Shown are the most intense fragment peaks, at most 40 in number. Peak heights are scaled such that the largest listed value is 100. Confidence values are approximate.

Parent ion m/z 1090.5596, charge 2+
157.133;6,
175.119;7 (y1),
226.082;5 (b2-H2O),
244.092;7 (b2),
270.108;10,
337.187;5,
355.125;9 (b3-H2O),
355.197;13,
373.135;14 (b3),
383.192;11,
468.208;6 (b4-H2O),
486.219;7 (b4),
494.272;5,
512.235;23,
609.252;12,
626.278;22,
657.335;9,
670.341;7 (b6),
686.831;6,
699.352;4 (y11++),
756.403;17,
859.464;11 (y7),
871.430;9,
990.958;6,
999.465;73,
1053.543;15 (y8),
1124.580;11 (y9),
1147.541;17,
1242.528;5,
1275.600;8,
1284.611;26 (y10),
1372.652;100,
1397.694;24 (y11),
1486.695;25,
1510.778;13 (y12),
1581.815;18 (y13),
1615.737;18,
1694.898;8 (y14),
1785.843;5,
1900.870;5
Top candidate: ENELLALLC[Carbamidomethyl]AH[Carbamidomethyl]SNEILQR, probability 90%
Modifications: carbamidomethylation on C9 and carbamidomethylation on H11 | Calculated monoisotopic mass: 2179.1056 Da | Explained intensity: 32% | Bonds covered: 11 of 17 | Stretches of unproven order: E1-N2, S12-Q17

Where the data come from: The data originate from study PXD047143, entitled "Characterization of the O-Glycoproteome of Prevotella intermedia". The sample comes from Prevotella intermedia ATCC 25611 = DSM 20706. Prevotella intermedia was fractionated into membrane, soluble, detergent-extracted inner membrane and outer membrane vesicle samples to characterise its O-glycoproteome. Some membrane and vesicle samples were partially deglycosylated with trifluoromethanesulfonic acid. Proteins were separated by SDS-PAGE into 12 gel segments, digested and analysed by LC-MS/MS. Experimental condition: strain: ATCC 25611. Proteolysis was carried out with trypsin. Instrument: Orbitrap Fusion Lumos (fragmentation by HCD).